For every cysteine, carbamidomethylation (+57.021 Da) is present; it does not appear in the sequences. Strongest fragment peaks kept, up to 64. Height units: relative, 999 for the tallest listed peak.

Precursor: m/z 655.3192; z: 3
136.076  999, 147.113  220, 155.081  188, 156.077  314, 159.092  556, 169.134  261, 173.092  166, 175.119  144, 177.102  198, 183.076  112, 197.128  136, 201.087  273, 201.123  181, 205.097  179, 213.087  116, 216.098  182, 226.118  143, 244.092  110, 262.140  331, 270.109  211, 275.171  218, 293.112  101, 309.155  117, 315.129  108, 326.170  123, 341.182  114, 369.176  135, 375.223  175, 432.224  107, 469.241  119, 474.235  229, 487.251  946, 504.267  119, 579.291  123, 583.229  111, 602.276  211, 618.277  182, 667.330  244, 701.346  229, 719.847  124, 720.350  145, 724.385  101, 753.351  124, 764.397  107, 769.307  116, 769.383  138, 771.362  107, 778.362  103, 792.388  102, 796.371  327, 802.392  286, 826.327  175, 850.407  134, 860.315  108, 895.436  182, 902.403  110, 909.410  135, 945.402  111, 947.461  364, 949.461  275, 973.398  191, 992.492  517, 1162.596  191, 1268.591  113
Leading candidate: SQSPQTAAMLFTVDPDAGK
Confidence: 99%
Theoretical neutral mass: 1962.9357 Da; Error: +0.0 ppm; Source protein: Alanine--tRNA ligase (AARS, A0A8C4ETP0); Residues: 916-934; Measured neutral mass: 1962.936 Da
Interpreted peaks:
147.113 → y1
216.098 → b2
244.092 → int. DAG
275.171 → y3
469.241 → y5-H2O
487.251 → y5
602.276 → y6
701.346 → y7
753.351 → b8-H2O
771.362 → b8
802.392 → y8
902.403 → b9
949.461 → y9

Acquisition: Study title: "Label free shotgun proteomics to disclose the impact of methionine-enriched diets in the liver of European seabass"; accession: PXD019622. The sample was sourced from Dicentrarchus labrax. Conditions of this sample: material: liver; time: 85 days of feeding. Peptides were produced with trypsin as the protease. The instrument used was Q Exactive.